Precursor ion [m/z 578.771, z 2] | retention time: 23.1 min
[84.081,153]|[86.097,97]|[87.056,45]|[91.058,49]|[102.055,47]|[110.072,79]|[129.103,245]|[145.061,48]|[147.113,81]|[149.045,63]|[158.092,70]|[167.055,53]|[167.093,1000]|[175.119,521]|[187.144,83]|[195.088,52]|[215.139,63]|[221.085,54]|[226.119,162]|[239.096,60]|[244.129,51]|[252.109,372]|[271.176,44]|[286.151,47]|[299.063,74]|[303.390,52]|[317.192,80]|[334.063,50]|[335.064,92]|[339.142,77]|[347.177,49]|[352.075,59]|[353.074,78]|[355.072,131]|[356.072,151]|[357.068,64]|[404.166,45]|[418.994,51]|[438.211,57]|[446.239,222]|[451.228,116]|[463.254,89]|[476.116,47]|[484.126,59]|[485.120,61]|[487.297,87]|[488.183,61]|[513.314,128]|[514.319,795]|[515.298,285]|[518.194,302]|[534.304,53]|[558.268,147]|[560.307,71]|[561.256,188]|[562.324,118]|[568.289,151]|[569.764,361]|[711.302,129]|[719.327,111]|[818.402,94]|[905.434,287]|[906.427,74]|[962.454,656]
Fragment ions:
102.055 imm E
110.072 imm H
145.061 int(GS)
158.092 y1-NH3
167.093 a1
175.119 y1
195.088 b1
226.119 int(GSV-H2O)
244.129 int(GSV)
252.109 b2
317.192 y3
339.142 b3
438.211 b4
446.239 y4
569.764 p-H2O²⁺
711.302 b7
719.327 y7
818.402 y8
905.434 y9
962.454 y10
Call: [Carbamidomethyl]-HGSVSADEAAR, probable
Modifications: carbamidomethylation on the N-terminus; Molecular formula: C45H73N17O19; Calculated monoisotopic mass: 1155.5269 Da; Explained intensity: 48%; From protein: Ceroid-lipofuscinosis neuronal protein 6 (CLN6, Q9NWW5); Position in protein: 29-39; Protein's organism: Homo sapiens; Observed mass: 1155.527 Da; Order not shown by the fragments: S5-D7

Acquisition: Organism: Homo sapiens. Recorded for this sample: material: anti-Flag immunoprecipitate from whole-cell lysate; extract: Flag affinity pull-down, SDS-PAGE gel bands. The proteins were cleaved with trypsin. Instrument = Q Exactive HF; fragmentation = HCD.